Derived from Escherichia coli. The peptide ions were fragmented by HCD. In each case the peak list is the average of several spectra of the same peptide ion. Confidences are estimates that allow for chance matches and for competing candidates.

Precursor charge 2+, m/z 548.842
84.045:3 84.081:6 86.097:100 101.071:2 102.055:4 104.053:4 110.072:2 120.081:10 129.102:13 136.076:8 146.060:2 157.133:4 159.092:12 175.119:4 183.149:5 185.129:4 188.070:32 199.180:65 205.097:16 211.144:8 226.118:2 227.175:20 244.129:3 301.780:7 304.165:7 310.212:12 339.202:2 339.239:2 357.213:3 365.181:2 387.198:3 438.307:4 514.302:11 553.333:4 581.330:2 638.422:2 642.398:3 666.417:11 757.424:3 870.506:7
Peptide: LILDKPIVW 99%
Elemental formula: C55H89N11O12
Monoisotopic mass: 1095.6692 Da
Bonds covered: 6 of 8
Protein match: Probable phospholipid transport protein YdbH (ydbH, P52645)
Residues: 487-495
Protein's organism: Escherichia coli
Stretches of unproven order: P6-I7
Peak assignments: 84.08 (immonium K-17) | 86.10 (immonium L/I) | 159.09 (immonium W) | 183.15 (internal PI-28) | 199.18 (a2) | 205.10 (y1) | 211.14 (internal PI) | 227.18 (b2) | 244.13 (internal DK) | 304.17 (y2) | 310.21 (internal PIV) | 339.24 (internal KPI) | 357.21 (internal LDK) | 438.31 (internal KPIV) | 514.30 (y4) | 642.40 (y5) | 757.42 (y6) | 870.51 (y7)